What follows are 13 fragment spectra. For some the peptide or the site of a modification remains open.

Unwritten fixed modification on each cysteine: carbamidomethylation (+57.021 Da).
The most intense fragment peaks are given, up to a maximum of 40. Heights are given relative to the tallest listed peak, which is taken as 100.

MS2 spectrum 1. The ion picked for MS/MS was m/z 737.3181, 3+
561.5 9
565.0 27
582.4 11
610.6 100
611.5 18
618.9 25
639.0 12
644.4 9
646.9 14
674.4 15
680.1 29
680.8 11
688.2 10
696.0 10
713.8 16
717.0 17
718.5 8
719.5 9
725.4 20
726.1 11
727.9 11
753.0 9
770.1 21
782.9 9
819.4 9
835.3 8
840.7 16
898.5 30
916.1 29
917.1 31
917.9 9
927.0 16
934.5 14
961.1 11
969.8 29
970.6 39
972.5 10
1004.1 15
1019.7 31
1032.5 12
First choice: ATVSGDHWDHGLN[Deamidated]GENWEGK [0.55]; or another sequence or form [0.45]
Identified fragments:
b11(2+) 582.4
b12(2+) 639.0
y7 819.4
y14(2+) 840.7
y8 934.5
y17(2+) 969.8
b18(2+) 1004.1
y18(2+) 1019.7
b19(2+) 1032.5

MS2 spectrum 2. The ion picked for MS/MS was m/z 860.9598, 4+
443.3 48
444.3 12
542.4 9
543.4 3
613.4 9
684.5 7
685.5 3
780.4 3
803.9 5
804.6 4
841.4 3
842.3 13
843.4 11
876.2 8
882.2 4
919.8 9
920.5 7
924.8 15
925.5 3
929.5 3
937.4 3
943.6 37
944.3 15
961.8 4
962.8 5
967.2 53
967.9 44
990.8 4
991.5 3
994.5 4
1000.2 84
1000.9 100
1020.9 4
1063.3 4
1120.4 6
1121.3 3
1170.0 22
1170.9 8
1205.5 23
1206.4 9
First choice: DRPVLLPAPGVQLTSLTHVEDVASM[Oxidation]LAAVPGNR selected as M+1 [0.85]; or another sequence or form [0.15]
Identified fragments:
y4 443.3
y4+i 444.3
y5 542.4
y5+i 543.4
y6 613.4
y7 684.5
y7+i 685.5
y16(2+) 841.4
b26(3+) 919.8
b27(3+) 943.6
b28(3+) 967.2
b29(3+) 1000.2
b21(2+) 1120.4
b22(2+) 1170.0
b23(2+) 1205.5

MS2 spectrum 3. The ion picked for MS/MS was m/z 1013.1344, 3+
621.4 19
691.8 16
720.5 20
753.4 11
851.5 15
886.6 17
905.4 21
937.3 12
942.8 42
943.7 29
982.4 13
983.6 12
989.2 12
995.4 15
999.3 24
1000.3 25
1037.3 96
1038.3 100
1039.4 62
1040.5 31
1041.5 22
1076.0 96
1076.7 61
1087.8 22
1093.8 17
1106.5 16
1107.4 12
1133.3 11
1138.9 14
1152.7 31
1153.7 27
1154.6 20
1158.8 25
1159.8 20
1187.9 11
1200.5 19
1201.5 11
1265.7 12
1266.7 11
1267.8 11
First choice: ASEDELQKEKECVSHLIGMMGGSCALR selected as M+2 [0.75]; or ASEDELQ[Deamidated]KEKECVSHLIGMMGGSCALR selected as M+1 [0.10]
The extra dalton could be deamidation or an isotope peak.
Identified fragments, taking the likeliest candidate:
y7 720.5
y8 851.5
b16(2+) 942.8
y9 982.4
y26(3+) 989.2
b17(2+) 999.3
y11 1152.7
y11+i 1153.7
b20(2+) or b10 1158.8
y12 1265.7
y12+i 1266.7

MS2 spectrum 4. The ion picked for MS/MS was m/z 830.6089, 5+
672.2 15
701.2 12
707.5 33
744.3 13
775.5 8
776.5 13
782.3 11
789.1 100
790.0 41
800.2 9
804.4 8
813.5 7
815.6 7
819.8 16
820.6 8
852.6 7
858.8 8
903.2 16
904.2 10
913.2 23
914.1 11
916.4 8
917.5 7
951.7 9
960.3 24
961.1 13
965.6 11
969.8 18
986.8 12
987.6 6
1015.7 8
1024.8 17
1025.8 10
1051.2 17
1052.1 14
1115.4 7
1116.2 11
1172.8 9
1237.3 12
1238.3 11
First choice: CILNKPTPDQKVEDGEFEENEVYAVDIVVSSGEGKPR selected as M+1 [0.80]; or CILNKPTPDQKVEDGEFEEN[Deamidated]EVYAVDIVVSSGEGKPR [0.05]; or another sequence or form [0.15]
The extra dalton could be deamidation or an isotope peak.
Identified fragments, taking the likeliest candidate:
y13(2+) 672.2
b18(3+) 701.2
y14(2+) 707.5
b19(3+) 744.3
y21(3+) 775.5
b20(3+) 782.3
y15(2+) 789.1
y17(2+) 903.2
y9 916.4
y18(2+) 960.3
b17(2+) 986.8
y10 or y19-H2O(2+) 1015.7
y19(2+) 1024.8
b18(2+) 1051.2
b19(2+) 1115.4
b20(2+) 1172.8
b21(2+) 1237.3

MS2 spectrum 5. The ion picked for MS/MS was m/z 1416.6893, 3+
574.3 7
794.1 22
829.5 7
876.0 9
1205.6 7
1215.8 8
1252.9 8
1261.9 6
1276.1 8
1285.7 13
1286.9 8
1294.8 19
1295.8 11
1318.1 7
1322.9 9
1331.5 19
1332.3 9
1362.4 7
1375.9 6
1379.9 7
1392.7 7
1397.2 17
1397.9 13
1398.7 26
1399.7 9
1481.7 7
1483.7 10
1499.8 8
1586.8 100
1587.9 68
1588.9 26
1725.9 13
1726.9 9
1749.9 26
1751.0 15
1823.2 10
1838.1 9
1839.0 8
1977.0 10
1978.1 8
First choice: AANKFAPFDQDFFLILDM[Oxidation]AVGGLYPGFNINDAAIAEGAAR selected as M+1 [0.45]; or AANKFAPFDQDFFLILDM[Oxidation]AVGGLYPGFN[Deamidated]INDAAIAEGAAR [0.15]; or AANKFAPFDQDFFLILDM[Oxidation]AVGGLYPGFNIN[Deamidated]DAAIAEGAAR [0.15]; or another sequence or form [0.25]
Identified fragments, taking the likeliest candidate:
y6 574.3
y16(2+) 794.1
b11 1205.6
y25-H2O(2+) 1252.9
y25(2+) 1261.9
y13 1285.7
y13+i 1286.9
y26(2+) 1318.1
b25(2+) 1379.9
y39(3+) 1392.7
b13 1499.8
y16 1586.8
y16+i 1587.9
b15 1725.9
b15+i 1726.9
y17 1749.9
y17+i 1751.0
y34(2+) 1823.2
y20 1977.0
y20+i 1978.1

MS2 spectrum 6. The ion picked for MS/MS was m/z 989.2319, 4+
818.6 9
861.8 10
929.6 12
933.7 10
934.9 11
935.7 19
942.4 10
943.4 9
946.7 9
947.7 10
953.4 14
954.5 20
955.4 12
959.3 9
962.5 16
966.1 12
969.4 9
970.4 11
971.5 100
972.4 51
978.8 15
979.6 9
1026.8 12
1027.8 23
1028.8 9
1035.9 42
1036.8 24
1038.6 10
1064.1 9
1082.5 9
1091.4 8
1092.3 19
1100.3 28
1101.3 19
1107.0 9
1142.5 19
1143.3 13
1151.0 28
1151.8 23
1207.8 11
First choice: KQEFEGVSYTIEELTENSFNDVDIALFSAGGSISKK selected as M+1 [0.35]; or KQEFEGVSYTIEELTEN[Deamidated]SFNDVDIALFSAGGSISKK [0.10]; or KQEFEGVSYTIEELTENSFN[Deamidated]DVDIALFSAGGSISKK [0.10]; or another sequence or form [0.45]
Identified fragments, taking the likeliest candidate:
y18(2+) 934.9
y19(2+) 978.8
y20(2+) 1035.9
y21(2+) 1100.3

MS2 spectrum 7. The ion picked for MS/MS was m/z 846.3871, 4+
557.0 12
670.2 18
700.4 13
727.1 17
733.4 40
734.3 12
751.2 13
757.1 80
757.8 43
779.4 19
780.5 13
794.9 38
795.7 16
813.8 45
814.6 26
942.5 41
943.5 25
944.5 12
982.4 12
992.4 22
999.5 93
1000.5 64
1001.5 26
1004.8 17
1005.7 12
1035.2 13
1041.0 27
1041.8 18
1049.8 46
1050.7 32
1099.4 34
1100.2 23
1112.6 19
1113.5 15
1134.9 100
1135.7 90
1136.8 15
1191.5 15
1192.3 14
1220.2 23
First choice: IFPQQYAFN[Deamidated]LFSHNSGMDVALGYNEEEMK selected as M+2 [0.35]; or IFPQQYAFNLFSHN[Deamidated]SGMDVALGYNEEEMK selected as M+2 [0.20]; or IFPQQYAFNLFSHNSGMDVALGYNEEEMK selected as M+3 [0.20]; or IFPQQ[Deamidated]YAFNLFSHNSGMDVALGYNEEEMK selected as M+2 [0.05]; or another sequence or form [0.20]
The extra dalton could be deamidation or an isotope peak.
Identified fragments, taking the likeliest candidate:
y9(2+) 557.0
y20(3+) 757.8
y6 779.4
y7 942.5
y7+i 943.5
y8-NH3 982.4
b17(2+) 992.4
y8 999.5
y8+i 1000.5
y27(3+) or b18-H2O(2+) 1041.0
b18(2+) 1049.8
b19(2+) 1099.4
y9 1112.6
y9+i 1113.5
b20(2+) 1134.9
b21(2+) 1191.5
b22(2+) 1220.2

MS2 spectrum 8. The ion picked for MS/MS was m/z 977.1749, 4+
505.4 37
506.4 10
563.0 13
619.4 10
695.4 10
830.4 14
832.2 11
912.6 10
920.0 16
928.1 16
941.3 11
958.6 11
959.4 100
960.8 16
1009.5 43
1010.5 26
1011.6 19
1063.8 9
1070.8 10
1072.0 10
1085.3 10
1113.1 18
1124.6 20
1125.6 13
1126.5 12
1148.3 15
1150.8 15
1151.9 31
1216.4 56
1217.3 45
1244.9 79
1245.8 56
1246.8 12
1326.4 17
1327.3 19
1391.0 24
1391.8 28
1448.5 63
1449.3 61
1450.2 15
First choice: RGEYIPPSYN[Deamidated]LDWAANLAHMMGYEDPGCLEM[Oxidation]MR selected as M+1 [0.35]; or RGEYIPPSYNLDWAAN[Deamidated]LAHMMGYEDPGCLEM[Oxidation]MR selected as M+1 [0.35]; or RGEYIPPSYNLDWAANLAHMMGYEDPGCLEM[Oxidation]MR selected as M+2 [0.10]; or RGEYIPPSYNLDWAANLAHMMGYEDPGCLEMM[Oxidation]R selected as M+2 [0.05]
Identified fragments, taking the likeliest candidate:
y8(2+) 505.4
y9(2+) 563.0
b5 619.4
y5 695.4
b22(3+) 830.4
y7 912.6
b24(3+) or y15-H2O(2+) 928.1
y8 1009.5
y8+i 1010.5
y9 1124.6
y9+i 1125.6
b30(3+) 1151.9
b21(2+) 1216.4
b23(2+) 1326.4
b24(2+) 1391.0
b25(2+) 1448.5

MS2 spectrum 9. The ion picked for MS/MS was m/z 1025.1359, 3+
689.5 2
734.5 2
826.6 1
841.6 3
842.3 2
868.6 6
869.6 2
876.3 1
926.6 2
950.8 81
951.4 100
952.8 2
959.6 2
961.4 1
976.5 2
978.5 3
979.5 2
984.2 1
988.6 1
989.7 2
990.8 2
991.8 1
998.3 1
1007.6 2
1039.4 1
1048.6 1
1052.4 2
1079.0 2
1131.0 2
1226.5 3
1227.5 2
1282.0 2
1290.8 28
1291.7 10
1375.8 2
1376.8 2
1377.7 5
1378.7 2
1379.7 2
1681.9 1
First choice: none found

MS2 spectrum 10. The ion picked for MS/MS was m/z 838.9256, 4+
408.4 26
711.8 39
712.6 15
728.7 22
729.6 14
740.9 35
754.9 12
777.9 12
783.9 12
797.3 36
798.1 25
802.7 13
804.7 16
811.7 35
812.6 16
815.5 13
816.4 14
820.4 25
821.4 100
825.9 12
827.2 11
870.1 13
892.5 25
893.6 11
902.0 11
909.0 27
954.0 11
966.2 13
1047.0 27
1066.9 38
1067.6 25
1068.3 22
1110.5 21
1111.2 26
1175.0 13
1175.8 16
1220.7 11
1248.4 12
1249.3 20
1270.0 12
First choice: SKGWGIVEFESPEEALHAIQTLN[Deamidated]GAELGGRR [0.75]; or another sequence or form [0.25]
Identified fragments:
y8(2+) 408.4
y20(3+) 711.8
y21(3+) 740.9
y22(3+) 783.9
y15(2+) 797.3
y8 815.5
y25(3+) 909.0
y18(2+) 954.0
y20(2+) 1066.9
y21(2+) 1110.5
y22(2+) 1175.0
b11 1220.7
y23(2+) 1248.4
b23(2+) 1270.0

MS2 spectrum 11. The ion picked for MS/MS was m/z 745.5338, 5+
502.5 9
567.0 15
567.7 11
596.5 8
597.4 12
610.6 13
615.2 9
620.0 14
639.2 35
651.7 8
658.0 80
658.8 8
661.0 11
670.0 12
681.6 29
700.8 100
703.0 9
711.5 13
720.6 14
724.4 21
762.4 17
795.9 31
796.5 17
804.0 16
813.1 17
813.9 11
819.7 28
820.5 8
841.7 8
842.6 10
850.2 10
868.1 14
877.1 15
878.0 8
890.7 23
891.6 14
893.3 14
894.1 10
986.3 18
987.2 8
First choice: TGGSGHN[Deamidated]GYTNGYATGGAGAGGASGPAFHDAPPSEAHLPR selected as M+1 [0.40]; or TGGSGHNGYTN[Deamidated]GYATGGAGAGGASGPAFHDAPPSEAHLPR selected as M+1 [0.40]; or another sequence or form [0.20]
Identified fragments, taking the likeliest candidate:
y9(2+) 502.5
y20-H2O(3+) 651.7
y20(3+) 658.0
b14(2+) 670.0
y22(3+) 700.8
b15(2+) 720.6
y26(3+) 795.9
b18(2+) 813.1
y16(2+) 850.2
b20(2+) 877.1
y20(2+) 986.3

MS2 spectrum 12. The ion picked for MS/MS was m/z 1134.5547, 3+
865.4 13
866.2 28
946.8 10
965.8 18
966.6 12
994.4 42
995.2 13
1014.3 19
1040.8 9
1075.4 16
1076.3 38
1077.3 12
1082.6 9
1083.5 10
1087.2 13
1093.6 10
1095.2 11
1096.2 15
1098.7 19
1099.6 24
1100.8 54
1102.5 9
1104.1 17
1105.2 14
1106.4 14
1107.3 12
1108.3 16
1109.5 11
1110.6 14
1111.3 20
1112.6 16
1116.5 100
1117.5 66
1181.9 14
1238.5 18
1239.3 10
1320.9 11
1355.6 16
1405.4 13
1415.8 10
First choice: SNMMEVAYLVLYGSLPTQ[Deamidated]SQLSVFHEAVMR [0.30]; or SNMMEVAYLVLYGSLPTQSQ[Deamidated]LSVFHEAVMR [0.30]; or SNMMEVAYLVLYGSLPTQSQLSVFHEAVMR selected as M+1 [0.20]; or another sequence or form [0.20]
Identified fragments, taking the likeliest candidate:
y15(2+) 866.2
y18(2+) 994.4
y9 1075.4
y19(2+) 1076.3
y22(2+) 1238.5
y24(2+) 1355.6
y25(2+) 1405.4

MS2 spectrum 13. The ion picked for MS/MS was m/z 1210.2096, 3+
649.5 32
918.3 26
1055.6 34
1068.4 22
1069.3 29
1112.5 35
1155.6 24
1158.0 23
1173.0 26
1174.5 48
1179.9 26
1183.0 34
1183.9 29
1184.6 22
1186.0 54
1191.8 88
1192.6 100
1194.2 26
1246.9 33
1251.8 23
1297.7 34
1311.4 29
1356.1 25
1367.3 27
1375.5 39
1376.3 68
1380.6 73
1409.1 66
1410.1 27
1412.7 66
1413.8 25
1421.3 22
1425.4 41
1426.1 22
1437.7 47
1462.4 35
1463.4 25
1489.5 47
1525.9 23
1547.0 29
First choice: MYIQDKVEEYADEIFDLLDN[Deamidated]GAHMYFCGLK [0.10]; or MYIQDKVEEYADEIFDLLDNGAHMYFCGLK selected as M+1 [0.10]; or MYIQ[Deamidated]DKVEEYADEIFDLLDNGAHMYFCGLK [0.05]; or another sequence or form [0.75]
Identified fragments, taking the likeliest candidate:
y7 918.3
y8 1055.6
y28(3+) 1112.5
y21(2+) 1246.9
y22(2+) 1311.4
b23(2+) 1356.1
y23-H2O(2+) 1367.3
y23(2+) 1376.3
b24-H2O(2+) 1412.7
y24(2+) 1425.4
y25(2+) 1489.5
y26(2+) 1547.0

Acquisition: Organism(s): Chlamydomonas reinhardtii. Co-fractionation mass spectrometry (CF-MS) of Chlamydomonas reinhardtii native protein extracts, used to find conserved plant protein complexes. Whole-organism extract of strain UTEX 90 was separated by size exclusion and by ion exchange chromatography. An attempted nuclear extract of the cell-wall-less strain UTEX 2337 was separated by size exclusion. Each fraction was analysed by LC-MS/MS. The sample: run type: fraction series; strain: UTEX 2337 (cell wall-less); material: whole cells; extract: nuclear extract (CelLytic PN kit); method: size exclusion fractionation (BioSep-SEC-s4000), Orbitrap Fusion; fraction: 34. Proteolysis: trypsin. The fragment scans are low resolution (about ±0.5 m/z).